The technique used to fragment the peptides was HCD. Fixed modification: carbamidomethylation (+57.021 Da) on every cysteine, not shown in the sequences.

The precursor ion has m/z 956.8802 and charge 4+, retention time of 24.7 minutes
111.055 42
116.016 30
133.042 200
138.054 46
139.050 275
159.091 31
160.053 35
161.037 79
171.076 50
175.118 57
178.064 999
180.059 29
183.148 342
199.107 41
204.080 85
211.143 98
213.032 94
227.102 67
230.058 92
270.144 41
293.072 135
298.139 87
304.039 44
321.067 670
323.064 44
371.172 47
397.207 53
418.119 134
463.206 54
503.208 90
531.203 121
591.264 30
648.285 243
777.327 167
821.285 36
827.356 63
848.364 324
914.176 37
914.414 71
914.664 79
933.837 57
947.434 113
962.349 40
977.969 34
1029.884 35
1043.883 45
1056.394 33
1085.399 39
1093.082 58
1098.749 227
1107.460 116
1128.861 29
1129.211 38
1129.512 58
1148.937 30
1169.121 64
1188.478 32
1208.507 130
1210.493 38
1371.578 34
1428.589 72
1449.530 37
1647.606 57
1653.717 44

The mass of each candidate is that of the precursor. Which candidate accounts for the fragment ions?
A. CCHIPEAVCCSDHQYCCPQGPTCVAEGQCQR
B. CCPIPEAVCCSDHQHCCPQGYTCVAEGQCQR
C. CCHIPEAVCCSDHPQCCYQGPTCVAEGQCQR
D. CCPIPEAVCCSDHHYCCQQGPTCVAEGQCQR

Candidate B, CCPIPEAVCCSDHQHCCPQGYTCVAEGQCQR. Looking at matched b and y ions, we get 10 for A, 19 for B, 12 for C and 16 for D.

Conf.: 0.99
Matched peaks:
133.042  a1
175.118  y1
183.148  PI-CO internal
199.107  PE-CO internal
211.143  PI internal
227.102  PE internal
293.072  a2
298.139  PEA internal
321.067  b2
371.172  CPI internal
397.207  PEAV internal
418.119  b3
463.206  y3
503.208  a4
531.203  b4
591.264  y4
648.285  y5
777.327  y6
827.356  y14^2
848.364  y7
947.434  y8
1098.749  y27^3
1107.460  y9
1188.478  y19^2
1208.507  y10
1371.578  y11
1428.589  y12
1449.530  b12
1653.717  y14